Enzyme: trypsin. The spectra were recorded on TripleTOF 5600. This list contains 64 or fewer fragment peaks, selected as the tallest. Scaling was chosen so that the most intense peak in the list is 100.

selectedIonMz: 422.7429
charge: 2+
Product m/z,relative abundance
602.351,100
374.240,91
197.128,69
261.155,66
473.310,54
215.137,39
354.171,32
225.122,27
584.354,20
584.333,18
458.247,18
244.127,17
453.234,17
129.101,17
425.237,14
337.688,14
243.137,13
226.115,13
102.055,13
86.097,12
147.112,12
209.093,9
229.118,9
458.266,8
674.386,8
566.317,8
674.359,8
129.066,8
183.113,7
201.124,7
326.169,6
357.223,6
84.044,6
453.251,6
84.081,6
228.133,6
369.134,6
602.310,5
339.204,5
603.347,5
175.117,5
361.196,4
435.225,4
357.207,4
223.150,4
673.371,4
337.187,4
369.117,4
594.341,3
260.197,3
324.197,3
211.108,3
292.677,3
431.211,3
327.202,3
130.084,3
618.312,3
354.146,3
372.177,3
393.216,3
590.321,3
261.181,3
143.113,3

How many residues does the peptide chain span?
It has 7 residues.

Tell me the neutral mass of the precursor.
Neutral mass = 2 × (m/z − 1.00728) = 843.471 Da.

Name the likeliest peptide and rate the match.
{"EIEVLNK": 0.95}

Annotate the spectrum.
84.044 -> imm. E-H2O | 84.081 -> imm. K-NH3 | 86.097 -> imm. L/I | 102.055 -> a1 | 129.101 -> y1-H2O | 130.084 -> y1-NH3 | 147.112 -> y1 | 201.124 -> EV-CO internal | 211.108 -> EV-H2O internal | 215.137 -> a2 | 225.122 -> b2-H2O | 228.133 -> LN internal | 229.118 -> EV internal | 243.137 -> b2 | 244.127 -> y2-NH3 | 261.155 -> y2 | 292.677 -> y5-H2O^2+ | 327.202 -> VLN internal | 354.171 -> b3-H2O | 357.207 -> y3-NH3 | 372.177 -> b3 | 374.240 -> y3 | 453.234 -> b4-H2O | 473.310 -> y4 | 566.317 -> b5-H2O | 584.333 -> b5 | 602.351 -> y5

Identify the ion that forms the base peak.
The peak at m/z 602.351 is y5: the last 5 residues (EVLNK), charge 1+.

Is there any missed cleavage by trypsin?
Count: 0.